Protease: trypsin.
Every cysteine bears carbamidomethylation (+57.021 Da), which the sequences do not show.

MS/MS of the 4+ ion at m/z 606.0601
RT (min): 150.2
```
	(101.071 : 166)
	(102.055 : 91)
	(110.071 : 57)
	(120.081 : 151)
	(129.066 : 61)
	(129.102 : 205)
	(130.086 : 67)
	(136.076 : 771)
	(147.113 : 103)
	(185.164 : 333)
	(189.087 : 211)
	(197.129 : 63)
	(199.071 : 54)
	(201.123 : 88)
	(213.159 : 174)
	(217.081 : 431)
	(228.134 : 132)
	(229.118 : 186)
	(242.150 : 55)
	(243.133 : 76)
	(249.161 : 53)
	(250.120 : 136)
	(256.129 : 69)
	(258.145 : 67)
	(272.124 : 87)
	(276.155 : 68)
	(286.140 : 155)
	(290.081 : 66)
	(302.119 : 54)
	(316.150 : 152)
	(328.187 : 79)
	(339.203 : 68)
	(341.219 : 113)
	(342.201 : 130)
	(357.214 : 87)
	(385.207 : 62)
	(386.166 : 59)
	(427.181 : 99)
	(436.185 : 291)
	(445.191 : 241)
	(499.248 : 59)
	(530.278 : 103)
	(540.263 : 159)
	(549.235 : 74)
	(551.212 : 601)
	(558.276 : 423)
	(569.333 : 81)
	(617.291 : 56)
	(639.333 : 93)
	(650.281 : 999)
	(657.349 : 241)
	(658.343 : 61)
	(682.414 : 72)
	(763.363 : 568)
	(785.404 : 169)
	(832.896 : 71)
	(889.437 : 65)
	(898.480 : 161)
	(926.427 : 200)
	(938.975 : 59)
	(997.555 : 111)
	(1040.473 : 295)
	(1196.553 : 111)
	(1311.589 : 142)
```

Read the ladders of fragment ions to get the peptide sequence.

The precursor is at m/z 606.0601, its charge is 4+, and its neutral mass is 2420.211 Da.

y series, read from the C-terminus, starting from water plus a proton (19.018):
y1 147.113: +128.095 = K
y2 276.155: +129.042 = E
y3 436.185: +160.030 = C(+57.02)
y4 551.212: +115.027 = D
y5 650.281: +99.069 = V
y6 763.363: +113.082 = L/I
y7 926.427: +163.064 = Y
y8 1040.473: +114.046 = N
y10 1196.553: +156.080 = a gap that fits G + V (order open)
y11 1311.589: +115.036 = D
Final y -> MH+: 1109.63 = a gap (residues unknown)

b series, read from the N-terminus, starting from a proton (1.007):
b2 217.081: +216.074 = a gap that fits D + T, or E + S (order open)
b3 316.150: +99.069 = V
b4 445.191: +129.041 = E
b5 558.276: +113.085 = L/I
b6 657.349: +99.073 = V
b7 785.404: +128.055 = Q
b8 898.480: +113.076 = L/I
b9 997.555: +99.075 = V

Across the two ladders, b 997.555 to the complement of y 1311.589: 113.08 = L/I

Together the steps give [216.074]VELVQLVLD[156.080]NYLVDCEK, with each open stretch written as its mass. Mass does not tell L from I, so L stands for either.

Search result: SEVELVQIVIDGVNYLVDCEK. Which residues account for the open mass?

Gap 216.074 -> SE (216.075)
Gap 156.080 -> GV (156.090)
The peptide's calculated mass is 2420.214 Da.

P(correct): 0.99
Fragment annotation: 147.113 y1, 276.155 y2, 436.185 y3, 551.212 y4, 650.281 y5, 763.363 y6, 926.427 y7, 1040.473 y8, 1196.553 y10, 1311.589 y11, 217.081 b2, 316.150 b3, 445.191 b4, 558.276 b5, 657.349 b6, 785.404 b7, 898.480 b8, 997.555 b9, 129.102 y1-H2O, 130.086 y1-NH3, 258.145 y2-H2O, 199.071 b2-H2O, 427.181 b4-H2O, 540.263 b5-H2O, 639.333 b6-H2O, 189.087 a2, 530.278 a5, 185.164 internal-LV-CO, 201.123 internal-EV-CO, 213.159 internal-LV, 228.134 internal-VQ, 229.118 internal-EV, 242.150 internal-QI, 243.133 internal-EL, 272.124 internal-DGV, 286.140 internal-IDG, 290.081 internal-CE, 328.187 internal-VID, 341.219 internal-LVQ, 342.201 internal-VEL, 385.207 internal-VIDG, 386.166 internal-DGVN, 101.071 imm(Q), 102.055 imm(E), 136.076 imm(Y)